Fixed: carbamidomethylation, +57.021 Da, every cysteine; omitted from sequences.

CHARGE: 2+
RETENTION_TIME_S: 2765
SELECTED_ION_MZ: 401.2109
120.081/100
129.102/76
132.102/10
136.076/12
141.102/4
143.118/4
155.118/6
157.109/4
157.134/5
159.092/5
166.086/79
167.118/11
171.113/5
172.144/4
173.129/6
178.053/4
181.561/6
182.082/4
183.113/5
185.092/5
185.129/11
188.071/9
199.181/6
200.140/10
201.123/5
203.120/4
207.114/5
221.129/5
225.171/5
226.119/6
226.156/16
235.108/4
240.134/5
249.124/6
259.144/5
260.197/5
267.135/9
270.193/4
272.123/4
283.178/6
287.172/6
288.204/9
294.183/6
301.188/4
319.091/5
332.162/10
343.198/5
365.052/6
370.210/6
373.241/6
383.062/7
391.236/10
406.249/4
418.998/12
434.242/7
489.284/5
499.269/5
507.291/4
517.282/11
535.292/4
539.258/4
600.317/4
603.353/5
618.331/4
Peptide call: KASFTTF
Conf.: 0.99
Modifications: none
Elemental formula: C38H56N8O11
Theoretical neutral mass: 800.4069 Da
Intensity explained: 41%
Bond coverage: 5 of 6
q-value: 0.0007
Identified fragments: 120.081 [immonium F]; 166.086 [y1]; 517.282 [b5-H2O]; 200.140 [b2]; 267.135 [y2]; 434.242 [b4]; 249.124 [y2-H2O]; 287.172 [b3]; 259.144 [b5-H2O^2+]; 183.113 [b2-NH3]; 406.249 [a4]; 507.291 [a5]; 535.292 [b5]; 172.144 [a2]; 618.331 [b6-H2O]

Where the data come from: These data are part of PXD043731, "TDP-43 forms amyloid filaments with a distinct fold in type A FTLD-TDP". The sample was taken from Homo sapiens. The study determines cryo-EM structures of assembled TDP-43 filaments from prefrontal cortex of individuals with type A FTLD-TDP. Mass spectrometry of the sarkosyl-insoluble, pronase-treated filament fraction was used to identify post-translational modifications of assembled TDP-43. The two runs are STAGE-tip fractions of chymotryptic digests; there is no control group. Digestion was done with chymotrypsin. The spectra come from Orbitrap Eclipse, and fragmentation was by HCD.